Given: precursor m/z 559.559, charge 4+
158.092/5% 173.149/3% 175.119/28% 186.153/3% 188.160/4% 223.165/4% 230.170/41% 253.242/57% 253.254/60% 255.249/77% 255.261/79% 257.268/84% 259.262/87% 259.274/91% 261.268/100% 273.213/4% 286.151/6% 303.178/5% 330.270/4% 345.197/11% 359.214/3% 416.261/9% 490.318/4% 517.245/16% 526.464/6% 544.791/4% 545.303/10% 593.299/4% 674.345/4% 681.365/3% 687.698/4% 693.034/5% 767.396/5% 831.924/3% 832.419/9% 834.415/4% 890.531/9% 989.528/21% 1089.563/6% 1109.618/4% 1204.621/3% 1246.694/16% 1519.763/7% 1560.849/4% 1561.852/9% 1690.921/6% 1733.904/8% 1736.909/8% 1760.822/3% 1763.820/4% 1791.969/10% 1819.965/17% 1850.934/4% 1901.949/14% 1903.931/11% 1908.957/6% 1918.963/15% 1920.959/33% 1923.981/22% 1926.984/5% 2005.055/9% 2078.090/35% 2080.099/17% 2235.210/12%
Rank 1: [TMT6plex]-DGDK[TMT6plex]DTNK[TMT6plex]EELQR
Confidence in the match: very likely, 90%
Elemental formula: C85[13C]12H162N23[15N]3O33
Calculated monoisotopic mass: 2234.2111 Da
Explained intensity: 19%
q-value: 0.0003
Source protein: Large subunit ribosomal protein L24 (MGAL_10B044372, A0A8B6G5A6)
Position in protein: 203-215
Species: Mytilus galloprovincialis
Neutral mass: 2234.207 Da
Order not fixed by the main ion series: G2-D3, T6-N7
Fragment ions:
y1	175.119
y2	303.178
y3	416.261
y4	545.303
y5	674.345
y8	1246.694
y9^2	681.365
b1	345.197
b3	517.245
b5	989.528
b7	1204.621
b9	1690.921
b10	1819.965
y1-17	158.092
y2-17	286.151
a10	1791.969
precursor	2235.210
tag ion	230.170

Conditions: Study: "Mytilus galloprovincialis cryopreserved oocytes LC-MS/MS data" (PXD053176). The analysed material came from Mytilus galloprovincialis. Conditions of this sample: material: oocytes; multiplexed conditions: seawater control, DMSO 1.5 M, ethylene glycol 1.5 M, each cryoprotectant with flash freezing or monitored slow freezing; fraction: 3. Proteolysis: trypsin. MS used: LTQ Orbitrap Elite.